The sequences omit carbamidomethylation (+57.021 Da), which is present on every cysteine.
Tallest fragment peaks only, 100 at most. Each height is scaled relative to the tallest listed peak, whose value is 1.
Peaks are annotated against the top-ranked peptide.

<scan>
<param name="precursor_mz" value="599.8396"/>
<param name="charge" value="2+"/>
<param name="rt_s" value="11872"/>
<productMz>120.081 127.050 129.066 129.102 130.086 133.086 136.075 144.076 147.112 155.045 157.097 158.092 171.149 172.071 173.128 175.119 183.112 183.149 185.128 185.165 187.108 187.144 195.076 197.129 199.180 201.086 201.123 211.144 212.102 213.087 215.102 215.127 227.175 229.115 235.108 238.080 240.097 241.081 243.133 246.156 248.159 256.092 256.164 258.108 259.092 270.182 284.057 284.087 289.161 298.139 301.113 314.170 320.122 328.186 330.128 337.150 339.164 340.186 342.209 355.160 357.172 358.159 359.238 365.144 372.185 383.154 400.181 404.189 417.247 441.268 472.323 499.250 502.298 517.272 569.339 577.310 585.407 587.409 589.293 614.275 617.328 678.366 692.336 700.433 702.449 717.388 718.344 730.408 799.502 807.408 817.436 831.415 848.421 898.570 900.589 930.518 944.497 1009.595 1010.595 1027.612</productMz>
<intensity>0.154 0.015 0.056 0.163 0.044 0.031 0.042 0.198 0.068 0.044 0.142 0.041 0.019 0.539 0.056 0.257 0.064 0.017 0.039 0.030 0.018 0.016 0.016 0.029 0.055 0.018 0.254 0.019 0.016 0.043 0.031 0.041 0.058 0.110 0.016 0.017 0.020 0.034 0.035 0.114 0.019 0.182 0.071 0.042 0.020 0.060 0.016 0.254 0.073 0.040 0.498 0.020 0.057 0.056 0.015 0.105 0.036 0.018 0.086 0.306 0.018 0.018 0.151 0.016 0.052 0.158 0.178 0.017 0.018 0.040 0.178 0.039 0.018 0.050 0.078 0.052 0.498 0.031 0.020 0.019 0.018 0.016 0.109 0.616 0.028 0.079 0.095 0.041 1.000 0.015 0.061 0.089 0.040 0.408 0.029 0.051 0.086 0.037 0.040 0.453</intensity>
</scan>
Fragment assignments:
m/z 175.119: y(1)
m/z 246.156: y(2)
m/z 359.238: y(3)
m/z 472.323: y(4)
m/z 585.407: y(5)
m/z 700.433: y(6)
m/z 799.502: y(7)
m/z 898.570: y(8)
m/z 1027.612: y(9)
m/z 172.071: b(1)
m/z 301.113: b(2)
m/z 400.181: b(3)
m/z 499.250: b(4)
m/z 614.275: b(5)
m/z 158.092: y(1)-NH3
m/z 342.209: y(3)-NH3
m/z 1009.595: y(9)-H2O
m/z 1010.595: y(9)-NH3
m/z 284.087: b(2)-NH3
m/z 383.154: b(3)-NH3
m/z 144.076: a(1)
m/z 372.185: a(3)
m/z 185.128: int LA
m/z 187.108: int VD-CO
m/z 199.180: int LL-CO
m/z 215.102: int VD
m/z 227.175: int LL
m/z 314.170: int VVD
m/z 328.186: int EVV
m/z 441.268: int VDLL
Match: [Carbamyl]-QEVVDLLLAR
Match confidence: 99%
Formula: C52H91N15O17
Monoisotopic mass: 1197.6717 Da
Bonds covered: 9 of 9
Source protein: Ankyrin repeat and KH domain-containing protein 1 (ANKHD1, Q8IWZ3)
Location: 1135-1144
Species: Homo sapiens

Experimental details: The sample is from Homo sapiens. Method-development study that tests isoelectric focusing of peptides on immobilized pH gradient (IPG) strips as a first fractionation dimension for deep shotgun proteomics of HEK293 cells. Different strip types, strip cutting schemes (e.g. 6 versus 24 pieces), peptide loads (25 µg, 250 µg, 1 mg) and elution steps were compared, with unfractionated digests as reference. Sample conditions: run type: fraction series; strain: HEK293; material: cells; dose: 250 µg peptide; fraction: 01. Cleavage enzyme: trypsin. Fragmentation by HCD.